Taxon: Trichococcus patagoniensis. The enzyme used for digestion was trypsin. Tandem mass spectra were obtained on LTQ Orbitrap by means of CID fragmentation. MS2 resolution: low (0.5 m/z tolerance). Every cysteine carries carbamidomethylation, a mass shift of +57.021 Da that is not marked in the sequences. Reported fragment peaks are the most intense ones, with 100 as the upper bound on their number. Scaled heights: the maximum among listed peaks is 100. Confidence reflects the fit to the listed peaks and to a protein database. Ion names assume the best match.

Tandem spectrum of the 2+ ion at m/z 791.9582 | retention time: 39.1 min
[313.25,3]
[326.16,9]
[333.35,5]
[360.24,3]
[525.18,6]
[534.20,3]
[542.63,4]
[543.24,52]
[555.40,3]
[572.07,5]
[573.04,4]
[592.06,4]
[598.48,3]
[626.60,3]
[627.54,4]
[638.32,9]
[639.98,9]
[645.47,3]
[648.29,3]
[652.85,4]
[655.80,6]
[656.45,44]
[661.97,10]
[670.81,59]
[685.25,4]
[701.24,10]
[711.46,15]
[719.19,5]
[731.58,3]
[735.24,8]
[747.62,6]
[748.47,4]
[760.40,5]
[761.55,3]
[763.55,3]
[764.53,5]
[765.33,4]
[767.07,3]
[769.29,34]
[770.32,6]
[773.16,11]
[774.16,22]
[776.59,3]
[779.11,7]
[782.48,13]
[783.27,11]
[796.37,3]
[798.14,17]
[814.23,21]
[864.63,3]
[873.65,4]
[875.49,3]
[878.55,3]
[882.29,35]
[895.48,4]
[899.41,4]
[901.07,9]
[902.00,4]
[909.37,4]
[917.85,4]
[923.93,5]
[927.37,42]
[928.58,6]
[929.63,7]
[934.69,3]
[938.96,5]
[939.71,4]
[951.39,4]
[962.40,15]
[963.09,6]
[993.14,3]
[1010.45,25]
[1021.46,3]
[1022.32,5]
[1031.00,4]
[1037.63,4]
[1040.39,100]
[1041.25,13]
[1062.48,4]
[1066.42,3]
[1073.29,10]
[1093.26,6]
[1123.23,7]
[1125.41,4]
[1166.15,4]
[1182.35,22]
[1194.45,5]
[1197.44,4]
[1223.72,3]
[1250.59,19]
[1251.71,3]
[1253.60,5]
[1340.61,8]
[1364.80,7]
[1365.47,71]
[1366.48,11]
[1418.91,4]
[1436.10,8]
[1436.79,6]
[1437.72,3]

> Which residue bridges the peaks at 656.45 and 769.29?
Spacing 112.84 -> leucine or isoleucine (L/I), residue mass 113.08.

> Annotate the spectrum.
[(543.24, "y5"), (656.45, "y6 +L"), (769.29, "y7 +I"), (882.29, "y8 +L"), (1010.45, "y9 +K"), (1125.41, "y10 +D"), (1182.35, "y11 +G"), (1253.60, "y12 +A"), (1340.61, "y13 +S"), (670.81, "y13^2"), (735.24, "y14^2 +E"), (701.24, "b7"), (814.23, "b8 +L"), (927.37, "b9 +I"), (1040.39, "b10 +L"), (1250.59, "b12 +PI"), (1365.47, "b13 +D"), (1436.79, "b14 +A"), (525.18, "y5-18"), (638.32, "y6-18"), (661.97, "y13-18^2"), (796.37, "b8-18"), (909.37, "b9-18"), (1022.32, "b10-18"), (770.32, "y7 M+1"), (1041.25, "b10 M+1"), (1251.71, "b12 M+1"), (1366.48, "b13 M+1"), (1437.72, "b14 M+1")]

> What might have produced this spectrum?
LESAGDKLILPIDAK (prob. 99%)

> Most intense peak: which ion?
m/z 1040.39 is identified as b10, representing the first 10 residues (LESAGDKLIL), charge 1+.

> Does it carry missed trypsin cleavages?
The missed-cleavage count is 1, with no cut after K7.